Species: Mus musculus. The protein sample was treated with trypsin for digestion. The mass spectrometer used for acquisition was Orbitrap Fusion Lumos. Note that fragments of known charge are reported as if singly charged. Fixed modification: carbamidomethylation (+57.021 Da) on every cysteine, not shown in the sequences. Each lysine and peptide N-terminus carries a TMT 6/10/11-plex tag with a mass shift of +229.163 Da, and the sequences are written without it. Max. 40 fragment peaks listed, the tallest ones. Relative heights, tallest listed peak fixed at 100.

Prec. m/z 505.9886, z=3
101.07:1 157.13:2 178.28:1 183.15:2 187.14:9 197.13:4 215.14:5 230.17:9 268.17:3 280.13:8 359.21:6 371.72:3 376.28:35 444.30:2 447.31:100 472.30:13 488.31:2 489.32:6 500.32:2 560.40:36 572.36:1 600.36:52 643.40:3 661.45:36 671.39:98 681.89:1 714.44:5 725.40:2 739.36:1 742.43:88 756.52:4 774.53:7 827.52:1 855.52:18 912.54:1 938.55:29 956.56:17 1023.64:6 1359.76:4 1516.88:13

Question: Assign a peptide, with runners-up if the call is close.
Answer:
1) EIQAALTLAK | 0.99

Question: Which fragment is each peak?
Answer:
101.07	immonium Q
187.14	LT-CO internal
197.13	LT-H2O internal
215.14	LT internal
230.17	intact tag
359.21	b1+
376.28	y1+
444.30	a2+
447.31	y2+
472.30	b2+
560.40	y3+
572.36	a3+
600.36	b3+
643.40	a4+
661.45	y4+
671.39	b4+
714.44	a5+
725.40	b5-NH3+
742.43	b5+
756.52	y5-H2O+
774.53	y5+
827.52	a6+
855.52	b6+
938.55	b7-H2O+
956.56	b7+

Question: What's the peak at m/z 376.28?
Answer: m/z 376.28 = y1+; the last residue (K), charge 1+.